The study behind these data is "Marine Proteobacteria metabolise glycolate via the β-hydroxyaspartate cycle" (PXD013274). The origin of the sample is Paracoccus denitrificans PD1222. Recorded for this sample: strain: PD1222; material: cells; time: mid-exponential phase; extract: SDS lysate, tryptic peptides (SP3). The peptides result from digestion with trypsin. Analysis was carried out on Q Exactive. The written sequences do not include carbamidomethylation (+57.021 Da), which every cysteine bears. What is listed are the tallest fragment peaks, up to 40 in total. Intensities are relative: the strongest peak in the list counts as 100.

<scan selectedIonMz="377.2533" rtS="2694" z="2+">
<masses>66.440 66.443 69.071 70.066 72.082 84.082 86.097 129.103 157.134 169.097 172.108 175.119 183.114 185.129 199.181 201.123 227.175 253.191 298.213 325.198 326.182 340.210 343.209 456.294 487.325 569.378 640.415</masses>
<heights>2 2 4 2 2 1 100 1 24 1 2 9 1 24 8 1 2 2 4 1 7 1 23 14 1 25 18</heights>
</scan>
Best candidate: IAIIPAR
Match confidence: confident
Not ruled out: none in contention
Elemental formula: C35H64N10O8
Mass error: +1.6 ppm
Matched intensity: 93%
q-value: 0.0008
Species: Paracoccus denitrificans
Residues whose order the peaks leave open: P5-A6
Annotated peaks: imm(P) = 70.066; imm(L/I) = 86.097; a_2 = 157.134; internal-PA = 169.097; y_1 = 175.119; b_2 = 185.129; internal-II-CO = 199.181; internal-II = 227.175; b_3 = 298.213; y_3-H2O = 325.198; y_3-NH3 = 326.182; y_3 = 343.209; y_4 = 456.294; y_5 = 569.378; y_6 = 640.415